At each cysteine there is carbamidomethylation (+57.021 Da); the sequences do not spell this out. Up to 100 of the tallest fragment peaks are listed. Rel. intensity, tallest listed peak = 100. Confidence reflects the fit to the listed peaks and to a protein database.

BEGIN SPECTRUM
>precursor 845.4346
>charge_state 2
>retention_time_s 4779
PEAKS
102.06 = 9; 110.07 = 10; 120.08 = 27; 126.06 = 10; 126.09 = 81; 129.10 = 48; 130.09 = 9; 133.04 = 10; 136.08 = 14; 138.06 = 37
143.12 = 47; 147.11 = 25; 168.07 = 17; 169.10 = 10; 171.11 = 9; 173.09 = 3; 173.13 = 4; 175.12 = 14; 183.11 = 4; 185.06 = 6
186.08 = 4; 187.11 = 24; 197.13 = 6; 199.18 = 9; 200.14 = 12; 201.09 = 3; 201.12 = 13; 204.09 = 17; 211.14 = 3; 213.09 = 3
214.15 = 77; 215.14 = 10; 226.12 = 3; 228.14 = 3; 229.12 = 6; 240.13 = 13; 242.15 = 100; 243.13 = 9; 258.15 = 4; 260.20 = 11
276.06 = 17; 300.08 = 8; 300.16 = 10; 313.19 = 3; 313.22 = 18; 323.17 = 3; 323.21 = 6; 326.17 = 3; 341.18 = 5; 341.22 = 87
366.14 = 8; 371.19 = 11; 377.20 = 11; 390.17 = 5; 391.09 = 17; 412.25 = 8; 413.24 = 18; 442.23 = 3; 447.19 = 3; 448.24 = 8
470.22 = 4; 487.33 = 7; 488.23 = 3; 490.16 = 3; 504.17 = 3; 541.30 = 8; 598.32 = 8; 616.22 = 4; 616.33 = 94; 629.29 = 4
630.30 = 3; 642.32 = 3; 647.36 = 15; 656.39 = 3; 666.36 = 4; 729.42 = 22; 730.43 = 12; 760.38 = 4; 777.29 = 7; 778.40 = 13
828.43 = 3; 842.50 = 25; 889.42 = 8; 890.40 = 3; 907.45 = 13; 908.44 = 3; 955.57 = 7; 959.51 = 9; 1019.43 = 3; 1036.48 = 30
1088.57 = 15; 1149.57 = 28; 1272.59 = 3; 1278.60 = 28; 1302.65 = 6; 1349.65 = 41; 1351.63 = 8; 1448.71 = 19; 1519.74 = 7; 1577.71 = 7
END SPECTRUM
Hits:
  (+42.01)-KAVAEIEEMCNILK - 0.60
  K(+42.01)AVAEIEEMCNILK - 0.35
Localization is not certain.
From protein: Glycine amidinotransferase, mitochondrial (GATM, P50440) | Protein's organism: Homo sapiens | Precursor neutral mass: 1688.855 Da
Labelled peaks, taking the likeliest candidate:
ion	m/z
y1	147.11
y2	260.20
y4	487.33
y5	647.36
y6	778.40
y7	907.45
y8	1036.48
y9	1149.57
y10	1278.60
y11	1349.65
y12	1448.71
y13	1519.74
y13²⁺	760.38
b1	171.11
b2	242.15
b3	341.22
b4	412.25
b5	541.30
y1-H2O	129.10
y1-NH3	130.09
y7-H2O	889.42
y7-NH3	890.40
b3-H2O	323.21
a1	143.12
a2	214.15
a3	313.22
internal-AE-CO	173.09
internal-NI-CO	200.14
internal-AE	201.09
internal-EI-CO	215.14
internal-NI	228.14
internal-EI	243.13
internal-VAE	300.16
internal-AVAE	371.19
internal-VAEI	413.24
immonium E	102.06
immonium C(cam)	133.04

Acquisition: Source species: Homo sapiens. Conditions of this sample: material: liver tissue; method: LC-MS/MS, Q Exactive HF. Digest: trypsin. Fragmentation = HCD.